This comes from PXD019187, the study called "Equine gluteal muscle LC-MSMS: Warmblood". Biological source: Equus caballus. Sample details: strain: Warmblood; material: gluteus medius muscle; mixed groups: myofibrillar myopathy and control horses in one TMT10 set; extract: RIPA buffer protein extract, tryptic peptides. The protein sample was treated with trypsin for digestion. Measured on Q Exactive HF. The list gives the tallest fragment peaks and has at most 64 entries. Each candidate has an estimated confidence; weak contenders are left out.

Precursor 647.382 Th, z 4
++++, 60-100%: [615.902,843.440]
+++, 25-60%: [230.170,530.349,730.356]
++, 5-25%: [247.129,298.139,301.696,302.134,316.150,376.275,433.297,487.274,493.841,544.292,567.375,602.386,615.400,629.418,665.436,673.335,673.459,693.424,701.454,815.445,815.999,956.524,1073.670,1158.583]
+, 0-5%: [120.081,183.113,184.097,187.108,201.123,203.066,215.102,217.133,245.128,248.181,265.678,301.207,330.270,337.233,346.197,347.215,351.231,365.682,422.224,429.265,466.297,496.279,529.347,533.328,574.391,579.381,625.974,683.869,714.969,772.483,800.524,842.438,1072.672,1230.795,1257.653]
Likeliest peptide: (+229.16)-AQDEGLLSDVVPFK(+229.16)VPGK(+229.16)
Probability: 0.99
Other possibilities: none
PTMs: a TMT 6/10/11-plex tag on the N-terminus, a TMT 6/10/11-plex tag on K14 and a TMT 6/10/11-plex tag on K18 | Explained intensity: 82% | Bonds covered: 17 of 17 | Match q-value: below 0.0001 | Neutral mass: 2585.499 Da | Order not shown by the fragments: none
Labelled peaks:
120.081 → Imm-F
183.113 → int. LS-H2O
187.108 → int. DV-CO
201.123 → int. LS
203.066 → int. SD
215.102 → int. DV
217.133 → int. PF-CO
230.170 → intact tag
245.128 → int. PF
265.678 → y3(2+)
298.139 → int. LSD-H2O
301.207 → b1
302.134 → int. SDV
316.150 → int. LSD
376.275 → y1
429.265 → b2
433.297 → y2
493.841 → y5(2+)
530.349 → y3
544.292 → b3
567.375 → y6(2+)
602.386 → int. PFK(+229.16)
615.902 → y7(2+)
629.418 → y4
665.436 → y8(2+)
673.335 → b4
701.454 → int. VPFK(+229.16)
714.969 → y9(2+)
730.356 → b5
772.483 → y10(2+)
815.445 → a6
815.999 → y11(2+)
843.440 → b6
956.524 → b7
1158.583 → b9
1230.795 → y7
1257.653 → b10